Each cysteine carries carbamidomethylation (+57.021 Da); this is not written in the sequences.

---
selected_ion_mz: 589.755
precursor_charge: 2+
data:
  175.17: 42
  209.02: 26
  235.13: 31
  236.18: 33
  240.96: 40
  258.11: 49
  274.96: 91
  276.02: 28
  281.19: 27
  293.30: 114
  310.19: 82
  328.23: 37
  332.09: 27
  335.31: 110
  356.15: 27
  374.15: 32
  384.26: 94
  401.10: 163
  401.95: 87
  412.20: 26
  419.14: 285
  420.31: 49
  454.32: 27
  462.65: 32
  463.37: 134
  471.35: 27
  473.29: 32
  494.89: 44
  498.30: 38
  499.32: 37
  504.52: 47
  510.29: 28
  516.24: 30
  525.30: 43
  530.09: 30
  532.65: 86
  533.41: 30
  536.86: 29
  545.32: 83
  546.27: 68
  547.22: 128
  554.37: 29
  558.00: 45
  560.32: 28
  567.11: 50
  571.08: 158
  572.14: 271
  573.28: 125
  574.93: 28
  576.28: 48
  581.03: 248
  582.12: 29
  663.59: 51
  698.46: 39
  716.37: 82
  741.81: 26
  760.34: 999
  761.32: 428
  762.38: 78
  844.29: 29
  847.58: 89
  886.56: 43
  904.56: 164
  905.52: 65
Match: GGCGSPSLQCR
Chance of being right: 0.99
Calculated mass: 1177.4968 Da; Cleavages seen: 8 of 10; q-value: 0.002; Order not fixed by the main ion series: G1-C3
Fragment ions: y1 (175.17), y2 (335.31), y3 (463.37), y4 (576.28), y6 (760.34), y7 (847.58), y8 (904.56), b3 (274.96), b5 (419.14), b6 (516.24), b8 (716.37), y8-H2O (886.56), b5-H2O (401.10), b6-H2O (498.30), b8-H2O (698.46), prec-H2O++ (581.03), b5 M+1 (420.31), y6 M+1 (761.32), y8 M+1 (905.52)

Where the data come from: The origin of the sample is Mus musculus. The sample: strain: Neuro2A; material: cells; extract: anti-FLAG immunoprecipitate, SDS-PAGE gel. The proteins underwent trypsin digestion. What were the spectra measured on? LTQ Orbitrap. The fragment scans are low resolution (about ±0.5 m/z).